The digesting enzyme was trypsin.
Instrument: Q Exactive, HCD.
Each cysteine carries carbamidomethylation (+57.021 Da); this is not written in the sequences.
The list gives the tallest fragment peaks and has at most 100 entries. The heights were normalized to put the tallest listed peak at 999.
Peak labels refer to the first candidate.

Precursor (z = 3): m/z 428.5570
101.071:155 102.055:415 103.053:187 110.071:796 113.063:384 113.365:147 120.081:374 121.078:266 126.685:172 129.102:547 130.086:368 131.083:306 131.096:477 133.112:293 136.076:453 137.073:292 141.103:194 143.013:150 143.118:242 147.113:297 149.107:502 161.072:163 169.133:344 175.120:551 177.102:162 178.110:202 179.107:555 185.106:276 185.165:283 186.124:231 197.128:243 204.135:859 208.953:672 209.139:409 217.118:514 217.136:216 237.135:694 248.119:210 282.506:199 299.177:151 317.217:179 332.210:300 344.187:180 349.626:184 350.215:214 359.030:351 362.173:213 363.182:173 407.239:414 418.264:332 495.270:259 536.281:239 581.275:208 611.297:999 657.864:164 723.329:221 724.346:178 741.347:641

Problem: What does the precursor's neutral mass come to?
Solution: (m/z − 1.00728) × 3 = 1282.649 Da.

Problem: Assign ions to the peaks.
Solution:
y1 147.113
y2 204.135
y3 317.217
y4 418.264
b2 237.135
b3 350.215
b4 407.239
b5 536.281
y1-H2O 129.102
y1-NH3 130.086
y2-H2O 186.124
b3-H2O 332.210
a2 209.139
imm E 102.055
imm H 110.071

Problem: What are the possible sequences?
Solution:
1. HVIGESNETIGK [99%]

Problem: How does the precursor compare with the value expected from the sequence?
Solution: Theory gives m/z 428.5579; the error is then -2.0 ppm.